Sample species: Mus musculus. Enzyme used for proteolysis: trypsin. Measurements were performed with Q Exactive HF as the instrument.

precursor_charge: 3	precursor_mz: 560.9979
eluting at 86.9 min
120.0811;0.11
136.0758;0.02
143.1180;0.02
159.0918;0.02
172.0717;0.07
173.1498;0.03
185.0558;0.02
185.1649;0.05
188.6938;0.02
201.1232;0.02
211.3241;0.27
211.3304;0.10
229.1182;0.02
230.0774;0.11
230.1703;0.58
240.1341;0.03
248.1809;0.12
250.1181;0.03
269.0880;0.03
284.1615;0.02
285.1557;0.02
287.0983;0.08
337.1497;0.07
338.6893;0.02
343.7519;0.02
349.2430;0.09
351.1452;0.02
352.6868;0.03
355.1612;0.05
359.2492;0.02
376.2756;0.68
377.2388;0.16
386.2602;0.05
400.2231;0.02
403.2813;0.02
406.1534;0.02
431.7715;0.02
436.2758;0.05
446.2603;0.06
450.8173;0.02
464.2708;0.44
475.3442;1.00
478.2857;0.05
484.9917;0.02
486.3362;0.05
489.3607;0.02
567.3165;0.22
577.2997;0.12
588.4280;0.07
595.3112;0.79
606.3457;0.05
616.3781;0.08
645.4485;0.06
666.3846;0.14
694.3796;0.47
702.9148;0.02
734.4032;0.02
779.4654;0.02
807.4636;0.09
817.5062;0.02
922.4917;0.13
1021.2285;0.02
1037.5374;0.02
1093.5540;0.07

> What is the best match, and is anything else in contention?
#1 (tmt)-FSMVIDNGIVK(tmt) | 0.99

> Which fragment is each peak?
| m/z | ion |
|---|---|
| 120.0811 | immonium F |
| 172.0717 | internal NG |
| 201.1232 | internal ID-28 |
| 229.1182 | internal ID |
| 230.0774 | internal DN |
| 230.1703 | whole tag |
| 285.1557 | internal NGI |
| 287.0983 | internal DNG |
| 349.2430 | a1 |
| 359.2492 | y1-17 |
| 376.2756 | y1 |
| 377.2388 | b1 |
| 436.2758 | a2 |
| 446.2603 | b2-18 |
| 464.2708 | b2 |
| 475.3442 | y2 |
| 567.3165 | a3 |
| 577.2997 | b3-18 |
| 588.4280 | y3 |
| 595.3112 | b3 |
| 645.4485 | y4 |
| 666.3846 | a4 |
| 694.3796 | b4 |
| 779.4654 | a5 |
| 807.4636 | b5 |
| 922.4917 | b6 |
| 1093.5540 | b8 |